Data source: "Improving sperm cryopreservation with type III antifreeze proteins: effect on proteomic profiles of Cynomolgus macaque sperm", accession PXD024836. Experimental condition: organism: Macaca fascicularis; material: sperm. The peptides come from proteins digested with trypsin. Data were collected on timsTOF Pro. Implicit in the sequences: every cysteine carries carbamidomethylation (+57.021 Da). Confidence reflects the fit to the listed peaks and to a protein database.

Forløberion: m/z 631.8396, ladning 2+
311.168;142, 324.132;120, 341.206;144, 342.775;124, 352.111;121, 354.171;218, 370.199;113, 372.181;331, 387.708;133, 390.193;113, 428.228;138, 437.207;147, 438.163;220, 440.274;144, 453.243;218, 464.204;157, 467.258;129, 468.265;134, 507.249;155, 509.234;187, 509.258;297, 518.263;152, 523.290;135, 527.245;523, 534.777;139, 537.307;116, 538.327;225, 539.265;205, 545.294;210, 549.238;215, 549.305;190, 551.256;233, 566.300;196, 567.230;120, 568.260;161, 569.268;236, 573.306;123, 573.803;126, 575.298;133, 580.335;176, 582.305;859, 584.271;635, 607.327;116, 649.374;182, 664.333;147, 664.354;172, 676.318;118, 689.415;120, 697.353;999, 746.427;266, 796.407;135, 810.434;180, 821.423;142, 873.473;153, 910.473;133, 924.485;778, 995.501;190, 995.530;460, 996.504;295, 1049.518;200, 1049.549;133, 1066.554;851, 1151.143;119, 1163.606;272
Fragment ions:
- y3 +ENK, 390.19
- y4 +H, 527.25
- y5 +G, 584.27
- y6 +L, 697.35
- y7 +I, 810.43
- y8 +N, 924.49
- y9 +A, 995.53
- y10 +A, 1066.55
- y11 +P, 1163.61
- y11 2+, 582.31
- b5, 453.24
- b9, 873.47
- y3-H2O, 372.18
- y4-H2O, 509.23
- y10-NH3, 1049.52
- y11-H2O 2+, 573.31
- b6-NH3, 549.31
- int PAAN, 354.17
- int LGHE, 437.21
- int PAANI, 467.26
- int PAANIL, 580.34
- y11-H2O 2+ iso1, 573.80
Proposed peptide: VPAANILGHENK
ID confidence: 99%
Not ruled out: none
Modifications: none
Calculated monoisotopic mass: 1261.6779 Da
Precursor error: -10.5 ppm
Explained intensity: 53%
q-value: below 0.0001
Order not fixed by the main ion series: E10-K12